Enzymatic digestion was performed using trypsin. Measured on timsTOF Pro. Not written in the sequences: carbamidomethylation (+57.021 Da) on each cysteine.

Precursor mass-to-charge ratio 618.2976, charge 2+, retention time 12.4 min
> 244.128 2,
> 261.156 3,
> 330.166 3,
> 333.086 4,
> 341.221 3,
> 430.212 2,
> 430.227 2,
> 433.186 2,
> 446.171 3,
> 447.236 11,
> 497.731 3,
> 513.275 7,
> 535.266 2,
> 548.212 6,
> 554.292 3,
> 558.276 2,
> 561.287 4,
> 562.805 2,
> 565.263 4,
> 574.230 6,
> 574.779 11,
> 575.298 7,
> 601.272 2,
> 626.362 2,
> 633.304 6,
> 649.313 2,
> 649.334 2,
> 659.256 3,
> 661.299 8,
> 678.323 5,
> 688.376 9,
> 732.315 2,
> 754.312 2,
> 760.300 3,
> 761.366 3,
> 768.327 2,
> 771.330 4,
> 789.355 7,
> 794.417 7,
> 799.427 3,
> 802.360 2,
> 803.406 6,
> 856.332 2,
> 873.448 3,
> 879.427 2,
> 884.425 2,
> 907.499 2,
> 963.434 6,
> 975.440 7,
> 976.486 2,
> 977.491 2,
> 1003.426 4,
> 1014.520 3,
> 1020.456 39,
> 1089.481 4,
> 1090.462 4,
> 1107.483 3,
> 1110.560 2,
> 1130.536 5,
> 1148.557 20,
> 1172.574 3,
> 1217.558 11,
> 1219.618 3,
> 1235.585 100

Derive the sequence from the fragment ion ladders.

The 2+ precursor ion, m/z 618.2976, has neutral mass 1234.581 Da.

The y series goes from the C-terminus, and its starting value is water plus a proton (19.018):
y2 261.156: +242.138 = maybe E + L/I, or K + N; order not shown
y3 447.236: +186.080 = W
y4 575.298: +128.062 = Q
y5 688.376: +113.078 = L/I
y6 803.406: +115.030 = D
y7 963.434: +160.028 = C(+57.02)
y8 1020.456: +57.022 = G
y9 1148.557: +128.101 = K
Beyond the last y ion, up to the whole peptide (MH+): 87.03 = S

Here is the b series, read from the N-terminus and starting from a proton (1.007):
b 433.186: +432.179 = residues not identified by this step
b 548.212: +115.026 = D
b 661.299: +113.087 = L/I
b 789.355: +128.056 = Q
b 975.440: +186.085 = W
b 1089.481: +114.041 = N
From: last b ion; to: whole peptide (MH+ - H2O); difference: 128.10 = K

Peptide match SKGCDIQWNK; calc. mass 1234.576 Da. Telling L from I takes more than these masses.

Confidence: 99%
Annotation: 244.13 y_2-17; 261.16 y_2; 333.09 GCD internal; 430.21 y_3-17; 433.19 b_4; 446.17 GCDI internal; 447.24 y_3; 548.21 b_5; 558.28 y_4-17; 574.78 y_9^2+; 575.30 y_4; 633.30 a_6; 661.30 b_6; 688.38 y_5; 761.37 a_7; 789.36 b_7; 803.41 y_6; 963.43 y_7; 975.44 b_8; 1003.43 y_8-17; 1020.46 y_8; 1089.48 b_9; 1130.54 y_9-18; 1148.56 y_9; 1235.59 p